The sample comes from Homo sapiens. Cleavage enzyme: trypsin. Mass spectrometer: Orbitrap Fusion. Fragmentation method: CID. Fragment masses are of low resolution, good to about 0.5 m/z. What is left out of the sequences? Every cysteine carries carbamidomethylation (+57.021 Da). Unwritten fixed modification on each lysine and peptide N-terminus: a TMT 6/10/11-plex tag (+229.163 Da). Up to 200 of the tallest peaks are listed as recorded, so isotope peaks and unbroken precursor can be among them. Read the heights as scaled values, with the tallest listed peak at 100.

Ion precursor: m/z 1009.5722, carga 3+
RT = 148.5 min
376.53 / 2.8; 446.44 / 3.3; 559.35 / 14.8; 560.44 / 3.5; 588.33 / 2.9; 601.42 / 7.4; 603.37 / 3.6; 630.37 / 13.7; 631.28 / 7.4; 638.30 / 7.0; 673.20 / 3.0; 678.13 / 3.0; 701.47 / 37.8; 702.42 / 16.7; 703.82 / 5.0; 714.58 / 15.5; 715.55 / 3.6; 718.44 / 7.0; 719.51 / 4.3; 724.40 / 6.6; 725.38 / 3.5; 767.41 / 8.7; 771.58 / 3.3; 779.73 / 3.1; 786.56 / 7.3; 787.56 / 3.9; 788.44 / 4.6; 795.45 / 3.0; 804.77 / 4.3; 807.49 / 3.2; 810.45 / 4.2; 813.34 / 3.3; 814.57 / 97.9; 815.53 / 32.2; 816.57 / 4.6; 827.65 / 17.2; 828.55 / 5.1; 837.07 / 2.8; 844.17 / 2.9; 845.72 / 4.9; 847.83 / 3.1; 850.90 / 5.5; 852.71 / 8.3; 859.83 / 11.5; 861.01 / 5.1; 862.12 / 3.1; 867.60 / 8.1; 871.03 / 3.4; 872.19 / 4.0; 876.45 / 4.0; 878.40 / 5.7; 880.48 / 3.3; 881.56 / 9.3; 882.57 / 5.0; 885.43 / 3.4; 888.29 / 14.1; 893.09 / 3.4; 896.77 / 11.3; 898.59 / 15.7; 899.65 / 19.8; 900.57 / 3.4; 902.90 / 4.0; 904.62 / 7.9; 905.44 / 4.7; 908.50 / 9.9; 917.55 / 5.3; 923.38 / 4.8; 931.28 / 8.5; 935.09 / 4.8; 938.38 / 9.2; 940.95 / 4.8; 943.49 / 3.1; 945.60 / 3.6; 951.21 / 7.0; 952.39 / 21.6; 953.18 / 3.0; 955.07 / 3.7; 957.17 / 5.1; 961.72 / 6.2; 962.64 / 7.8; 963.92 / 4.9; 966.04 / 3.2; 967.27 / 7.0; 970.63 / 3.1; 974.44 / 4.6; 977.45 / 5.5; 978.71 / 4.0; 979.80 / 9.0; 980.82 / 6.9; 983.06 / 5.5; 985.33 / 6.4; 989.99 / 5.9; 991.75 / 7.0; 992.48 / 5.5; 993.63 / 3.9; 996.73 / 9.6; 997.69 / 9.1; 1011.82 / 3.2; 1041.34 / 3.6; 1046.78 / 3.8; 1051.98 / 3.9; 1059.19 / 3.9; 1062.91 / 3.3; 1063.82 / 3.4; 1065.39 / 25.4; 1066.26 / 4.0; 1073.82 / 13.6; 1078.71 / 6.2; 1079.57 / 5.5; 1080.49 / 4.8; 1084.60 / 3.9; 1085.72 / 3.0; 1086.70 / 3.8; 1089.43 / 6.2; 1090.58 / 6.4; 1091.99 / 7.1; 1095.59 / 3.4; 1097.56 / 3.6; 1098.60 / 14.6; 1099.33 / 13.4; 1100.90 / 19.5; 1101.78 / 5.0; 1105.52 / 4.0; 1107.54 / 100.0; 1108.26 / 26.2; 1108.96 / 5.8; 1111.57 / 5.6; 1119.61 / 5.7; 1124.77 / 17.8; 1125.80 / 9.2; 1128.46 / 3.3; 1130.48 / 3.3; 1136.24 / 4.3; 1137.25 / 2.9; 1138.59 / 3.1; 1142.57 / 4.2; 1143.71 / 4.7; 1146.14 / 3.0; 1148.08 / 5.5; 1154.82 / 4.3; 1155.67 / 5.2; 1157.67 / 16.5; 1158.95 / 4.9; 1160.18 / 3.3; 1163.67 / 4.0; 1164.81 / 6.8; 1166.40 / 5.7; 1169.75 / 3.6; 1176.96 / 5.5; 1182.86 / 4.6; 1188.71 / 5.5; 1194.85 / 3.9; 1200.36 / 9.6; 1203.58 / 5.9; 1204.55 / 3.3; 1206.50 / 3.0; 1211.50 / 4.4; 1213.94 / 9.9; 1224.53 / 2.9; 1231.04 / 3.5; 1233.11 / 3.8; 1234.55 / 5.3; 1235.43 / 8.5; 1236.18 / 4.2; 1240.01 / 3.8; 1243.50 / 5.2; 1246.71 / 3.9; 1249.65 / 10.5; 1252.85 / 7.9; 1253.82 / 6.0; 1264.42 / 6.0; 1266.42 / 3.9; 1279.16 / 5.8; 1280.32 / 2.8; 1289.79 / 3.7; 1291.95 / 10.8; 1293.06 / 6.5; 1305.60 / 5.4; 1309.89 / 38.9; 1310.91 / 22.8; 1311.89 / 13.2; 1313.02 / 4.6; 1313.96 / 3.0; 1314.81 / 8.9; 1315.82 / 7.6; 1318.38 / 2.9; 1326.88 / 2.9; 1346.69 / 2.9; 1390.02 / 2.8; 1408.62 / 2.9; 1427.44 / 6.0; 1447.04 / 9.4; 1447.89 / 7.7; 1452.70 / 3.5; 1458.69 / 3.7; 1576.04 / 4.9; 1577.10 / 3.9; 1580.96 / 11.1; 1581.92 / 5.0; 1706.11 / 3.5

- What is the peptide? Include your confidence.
    SELAALPPSVQEEHGQLLALLAELLR	near certain, 99%

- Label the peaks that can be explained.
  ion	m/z
b3	559.35
b3 iso1	560.44
y5	601.42
b4	630.37
b4 iso1	631.28
b5	701.47
b5 iso1	702.42
y6	714.58
y6 iso1	715.55
b6	814.57
b6 iso1	815.53
y7	827.65
y7 iso1	828.55
b14^2	859.83
y8-NH3	881.56
y8-NH3 iso1	882.57
b15^2	888.29
y8	898.59
b16^2	952.39
b18^2	1065.39
b9	1095.59
b19^2	1100.90
y20^2	1107.54
y10	1124.77
y10 iso1	1125.80
b21^2	1213.94
b22^2	1249.65
y11	1252.85
y11 iso1	1253.82
y12	1309.89
y12 iso1	1310.91
y13	1447.04
y13 iso1	1447.89
y14	1576.04
y14 iso1	1577.10
b13	1580.96
b13 iso1	1581.92